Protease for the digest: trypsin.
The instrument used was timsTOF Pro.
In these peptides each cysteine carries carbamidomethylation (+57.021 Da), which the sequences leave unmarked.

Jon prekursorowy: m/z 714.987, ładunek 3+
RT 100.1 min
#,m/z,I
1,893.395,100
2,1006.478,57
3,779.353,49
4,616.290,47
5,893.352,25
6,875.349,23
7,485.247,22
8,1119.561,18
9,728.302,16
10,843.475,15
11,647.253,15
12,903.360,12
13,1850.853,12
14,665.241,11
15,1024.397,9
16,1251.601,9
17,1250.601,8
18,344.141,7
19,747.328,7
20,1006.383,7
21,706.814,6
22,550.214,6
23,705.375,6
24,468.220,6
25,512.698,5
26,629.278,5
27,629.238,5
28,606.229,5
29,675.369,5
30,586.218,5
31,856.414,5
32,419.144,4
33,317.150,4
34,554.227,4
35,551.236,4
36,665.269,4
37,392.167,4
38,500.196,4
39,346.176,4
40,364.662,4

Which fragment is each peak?
485.247 [y3 +YFR], 616.290 [y4 +M], 779.353 [y5 +Y], 893.395 [y6 +N], 1006.478 [y7 +I], 1119.561 [y8 +L], 1250.601 [y9 +M], 344.141 [b3 +DLD], 647.253 [b6 +SDT], 893.352 [b8 +VM[Oxidation]], 1024.397 [b9 +M], 468.220 [y3-NH3], 629.238 [b6-H2O], 728.302 [b7-H2O], 875.349 [b8-H2O], 1006.383 [b9-H2O], 392.167 [int. M[Oxidation]ML], 1251.601 [y9 M+1]

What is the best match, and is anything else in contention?
- DLDSDTVM[Oxidation]MLINYMYFR, 99%

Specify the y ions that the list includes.
y3, y4, y5, y6, y7, y8 and y9.